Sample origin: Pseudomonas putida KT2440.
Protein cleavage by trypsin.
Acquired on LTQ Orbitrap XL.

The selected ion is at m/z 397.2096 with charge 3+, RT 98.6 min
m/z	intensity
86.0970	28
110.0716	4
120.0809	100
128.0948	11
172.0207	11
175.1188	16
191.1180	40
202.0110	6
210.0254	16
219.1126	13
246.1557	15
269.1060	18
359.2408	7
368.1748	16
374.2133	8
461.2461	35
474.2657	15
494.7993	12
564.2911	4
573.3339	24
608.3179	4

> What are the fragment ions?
{"120.0809": "immonium F", "461.2461": "y4", "86.0970": "immonium L/I", "269.1060": "b2", "368.1748": "b3", "175.1188": "y1", "246.1557": "y2", "374.2133": "y3", "608.3179": "y5", "110.0716": "immonium H", "564.2911": "b5-H2O"}

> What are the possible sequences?
MHVLTFSQAR
Confidence: near certain, 99%

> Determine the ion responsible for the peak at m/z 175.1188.
The ion observed at m/z 175.1188 is y1. It represents the last residue (R), charge 1+.

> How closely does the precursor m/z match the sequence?
The error is -0.3 ppm relative to the theoretical m/z of 397.2097.

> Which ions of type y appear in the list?
y1, y2, y3, y4 and y5.